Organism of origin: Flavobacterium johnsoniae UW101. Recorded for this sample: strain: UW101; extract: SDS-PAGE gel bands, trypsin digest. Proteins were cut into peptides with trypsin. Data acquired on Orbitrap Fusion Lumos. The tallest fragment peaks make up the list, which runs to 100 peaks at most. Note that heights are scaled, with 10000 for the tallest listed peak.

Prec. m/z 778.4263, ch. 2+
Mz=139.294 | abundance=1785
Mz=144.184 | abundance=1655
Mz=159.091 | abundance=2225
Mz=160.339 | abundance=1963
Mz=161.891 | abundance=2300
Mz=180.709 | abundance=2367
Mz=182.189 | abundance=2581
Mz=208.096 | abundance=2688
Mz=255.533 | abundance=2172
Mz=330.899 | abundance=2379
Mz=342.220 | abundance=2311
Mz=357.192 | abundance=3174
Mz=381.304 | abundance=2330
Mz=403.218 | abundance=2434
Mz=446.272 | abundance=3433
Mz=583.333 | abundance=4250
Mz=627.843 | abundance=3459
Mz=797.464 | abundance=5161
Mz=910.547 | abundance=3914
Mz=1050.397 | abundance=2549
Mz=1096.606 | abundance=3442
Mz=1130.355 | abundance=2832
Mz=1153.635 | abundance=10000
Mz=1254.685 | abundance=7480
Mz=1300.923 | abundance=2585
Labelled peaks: 403.22 [b4]; 446.27 [y4]; 583.33 [y5]; 627.84 [y12^2+]; 797.46 [y7]; 910.55 [y8]; 1096.61 [y10]; 1153.64 [y11]; 1254.69 [y12]
Top hit: TSLTGDALTLHLASR
ID confidence: high
Other candidates: none
Modified residues: none | Chemical formula: C66H114N20O23 | Error: +0.9 ppm | Explained intensity: 53% | Cleavages seen: 7 of 14 | Protein: Candidate endoglucanase or xyloglucanase Glycoside hydrolase family 5 (Fjoh_0774, A5FLW7) | Position in protein: 433-447 | Order not fixed by the main ion series: T1-L3, D6-A7, T9-L10, L12-R15